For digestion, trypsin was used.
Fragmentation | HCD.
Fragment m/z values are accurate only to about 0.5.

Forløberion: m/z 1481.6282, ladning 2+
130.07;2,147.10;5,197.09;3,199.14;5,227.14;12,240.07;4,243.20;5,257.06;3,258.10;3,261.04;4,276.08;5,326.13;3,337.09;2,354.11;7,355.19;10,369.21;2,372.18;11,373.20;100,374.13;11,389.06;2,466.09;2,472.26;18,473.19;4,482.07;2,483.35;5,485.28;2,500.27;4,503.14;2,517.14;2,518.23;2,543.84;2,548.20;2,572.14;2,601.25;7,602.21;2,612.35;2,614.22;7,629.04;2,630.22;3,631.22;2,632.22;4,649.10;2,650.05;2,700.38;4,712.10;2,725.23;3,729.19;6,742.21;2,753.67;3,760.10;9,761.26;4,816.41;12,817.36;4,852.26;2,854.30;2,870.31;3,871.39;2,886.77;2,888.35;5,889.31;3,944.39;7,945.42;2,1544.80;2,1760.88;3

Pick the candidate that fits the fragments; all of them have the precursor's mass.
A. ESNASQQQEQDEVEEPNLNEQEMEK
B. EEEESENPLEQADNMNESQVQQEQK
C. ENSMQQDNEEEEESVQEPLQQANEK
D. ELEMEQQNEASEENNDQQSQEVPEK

Candidate D.

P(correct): 99%
Fragment ions:
  373.20 y_3
  472.26 y_4
  816.41 y_7
  372.18 b_3
  374.13 y_3 13C
  355.19 y_3-H2O
  760.10 b_6
  601.25 y_5
  354.11 b_3-H2O
  614.22 b_5-H2O
  944.39 y_8
  147.10 y_1
  276.08 y_2
  243.20 b_2
  888.35 b_7
  761.26 b_6 13C
  632.22 b_5
  817.36 y_7 13C
  473.19 y_4 13C
  870.31 b_7-H2O
  1760.88 y_15
  258.10 y_2-H2O
  889.31 b_7 13C
  742.21 b_6-H2O
  503.14 b_4
  945.42 y_8 13C
  602.21 y_5 13C
  130.07 y_1-NH3
  485.28 b_4-H2O